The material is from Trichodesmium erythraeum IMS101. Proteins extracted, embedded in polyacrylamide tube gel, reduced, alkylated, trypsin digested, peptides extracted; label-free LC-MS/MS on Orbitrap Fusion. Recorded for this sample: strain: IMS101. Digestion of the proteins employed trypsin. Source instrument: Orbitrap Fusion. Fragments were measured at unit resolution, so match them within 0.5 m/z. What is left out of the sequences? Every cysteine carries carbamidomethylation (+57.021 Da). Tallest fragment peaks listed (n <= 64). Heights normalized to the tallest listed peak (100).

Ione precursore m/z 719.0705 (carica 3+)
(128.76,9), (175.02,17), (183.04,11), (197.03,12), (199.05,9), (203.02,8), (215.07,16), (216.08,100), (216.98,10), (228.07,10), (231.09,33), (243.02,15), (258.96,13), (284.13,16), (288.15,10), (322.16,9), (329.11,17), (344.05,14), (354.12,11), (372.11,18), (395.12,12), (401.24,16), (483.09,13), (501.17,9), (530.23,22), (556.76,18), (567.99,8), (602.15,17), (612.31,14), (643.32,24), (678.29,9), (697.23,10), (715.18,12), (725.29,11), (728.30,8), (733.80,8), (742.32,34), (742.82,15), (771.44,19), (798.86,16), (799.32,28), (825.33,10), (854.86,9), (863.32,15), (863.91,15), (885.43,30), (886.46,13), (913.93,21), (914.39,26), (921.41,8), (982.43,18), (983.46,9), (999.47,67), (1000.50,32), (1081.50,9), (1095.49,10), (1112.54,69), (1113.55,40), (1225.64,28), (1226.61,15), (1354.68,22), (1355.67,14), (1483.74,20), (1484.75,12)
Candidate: TNITEIEEILNNKLEIIR
How sure: almost certain
Also possible: none close
Formula: C94H163N25O32
Precursor error: +0.0 ppm
Intensity explained: 62%
Backbone bonds with an ion: 16 of 17
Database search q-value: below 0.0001
Protein match: ParB/Sulfiredoxin domain-containing protein (Tery_0144, Q11A35)
Taxon: Trichodesmium erythraeum
Precursor neutral mass: 2154.190 Da
What each peak is: {"175.02": "y_1", "199.05": "b_2-NH3", "216.08": "b_2", "288.15": "y_2", "322.16": "y_5^2", "329.11": "b_3", "401.24": "y_3", "530.23": "y_4", "556.76": "y_9^2", "643.32": "y_5", "678.29": "y_11^2", "742.32": "y_12^2", "771.44": "y_6", "799.32": "y_13^2", "863.91": "y_14^2", "885.43": "y_7", "886.46": "y_7 isotope", "914.39": "y_15^2", "999.47": "y_8", "1000.50": "y_8 isotope", "1112.54": "y_9", "1113.55": "y_9 isotope", "1225.64": "y_10", "1226.61": "y_10 isotope", "1354.68": "y_11", "1355.67": "y_11 isotope", "1483.74": "y_12", "1484.75": "y_12 isotope"}